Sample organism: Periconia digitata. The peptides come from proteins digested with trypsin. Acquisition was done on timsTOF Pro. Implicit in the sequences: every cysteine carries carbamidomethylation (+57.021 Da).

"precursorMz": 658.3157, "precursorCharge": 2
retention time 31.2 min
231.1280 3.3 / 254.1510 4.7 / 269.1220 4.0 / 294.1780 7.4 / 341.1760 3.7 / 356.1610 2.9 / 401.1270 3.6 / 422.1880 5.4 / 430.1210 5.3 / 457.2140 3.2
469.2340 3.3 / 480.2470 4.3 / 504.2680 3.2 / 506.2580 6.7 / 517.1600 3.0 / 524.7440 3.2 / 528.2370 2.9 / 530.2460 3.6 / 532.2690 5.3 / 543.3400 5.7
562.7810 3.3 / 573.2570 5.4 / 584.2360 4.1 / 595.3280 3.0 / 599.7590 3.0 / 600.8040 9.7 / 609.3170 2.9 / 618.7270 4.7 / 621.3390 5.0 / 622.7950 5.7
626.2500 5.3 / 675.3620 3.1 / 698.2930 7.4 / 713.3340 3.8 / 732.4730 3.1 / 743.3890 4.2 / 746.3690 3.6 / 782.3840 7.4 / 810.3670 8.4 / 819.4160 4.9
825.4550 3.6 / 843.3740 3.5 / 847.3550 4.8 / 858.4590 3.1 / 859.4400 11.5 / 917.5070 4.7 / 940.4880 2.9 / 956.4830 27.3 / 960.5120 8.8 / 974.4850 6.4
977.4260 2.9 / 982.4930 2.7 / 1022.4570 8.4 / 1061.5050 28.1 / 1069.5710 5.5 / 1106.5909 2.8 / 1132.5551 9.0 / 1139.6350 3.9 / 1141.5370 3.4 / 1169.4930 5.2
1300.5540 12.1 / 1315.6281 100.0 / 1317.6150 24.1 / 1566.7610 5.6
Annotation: {"294.1780": "y2", "506.2580": "y4", "600.8040": "y10^2", "626.2500": "b5", "782.3840": "a7", "810.3670": "b7", "819.4160": "y7", "956.4830": "y8", "1022.4570": "b9", "1069.5710": "y9", "1315.6281": "precursor"}
Best candidate: DMIHEALPDFK - high, 99%
Modified residues: none
Chemical formula: C59H90N14O18S
Calculated monoisotopic mass: 1314.6278 Da
Precursor mass error: -8.3 ppm
Bonds covered: 7 of 10
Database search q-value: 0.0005
Protein match: CMP/dCMP-type deaminase domain-containing protein (PDIGIT_LOCUS4026, A0A9W4UA66)
Residues: 49-59
Species: Periconia digitata
Residues whose order the peaks leave open: A6-L7, P8-D9, F10-K11